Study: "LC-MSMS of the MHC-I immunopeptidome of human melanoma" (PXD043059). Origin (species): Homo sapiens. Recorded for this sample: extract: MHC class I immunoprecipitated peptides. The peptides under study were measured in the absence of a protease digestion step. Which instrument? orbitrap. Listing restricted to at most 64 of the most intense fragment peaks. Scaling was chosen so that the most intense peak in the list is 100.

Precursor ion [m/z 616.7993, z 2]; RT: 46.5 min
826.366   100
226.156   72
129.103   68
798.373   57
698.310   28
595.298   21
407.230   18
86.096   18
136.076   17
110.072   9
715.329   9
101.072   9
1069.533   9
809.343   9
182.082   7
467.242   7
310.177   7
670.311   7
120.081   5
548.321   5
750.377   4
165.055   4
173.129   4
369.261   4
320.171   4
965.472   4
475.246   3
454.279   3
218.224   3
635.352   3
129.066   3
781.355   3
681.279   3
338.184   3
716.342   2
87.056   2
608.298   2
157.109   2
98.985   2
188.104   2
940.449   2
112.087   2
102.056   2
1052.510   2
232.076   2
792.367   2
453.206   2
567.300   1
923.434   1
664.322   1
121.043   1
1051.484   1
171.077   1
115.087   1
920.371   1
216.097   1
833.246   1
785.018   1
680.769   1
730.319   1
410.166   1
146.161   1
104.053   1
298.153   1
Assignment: RYFQCQPKY 99%
Modifications: none | Molecular formula: C57H81N15O14S | Precursor error: +2.6 ppm | Explained intensity: 53% | Cleavages seen: 7 of 8 | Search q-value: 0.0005 | Protein: CAP-Gly domain-containing linker protein 1 (CLIP1, P30622) | Precursor neutral mass: 1231.584 Da | Order taken from the database: R1-Y2
Ion assignments: 101.072 [imm Q]; 112.087 [imm R-NH3]; 120.081 [imm F]; 136.076 [imm Y]; 182.082 [y1]; 298.153 [b4(2+)]; 310.177 [y2]; 320.171 [b2]; 407.230 [y3]; 453.206 [b7-H2O(2+)]; 467.242 [b3]; 595.298 [b4]; 670.311 [a5]; 681.279 [b5-NH3]; 698.310 [b5]; 798.373 [a6]; 809.343 [b6-NH3]; 826.366 [b6]; 923.434 [b7]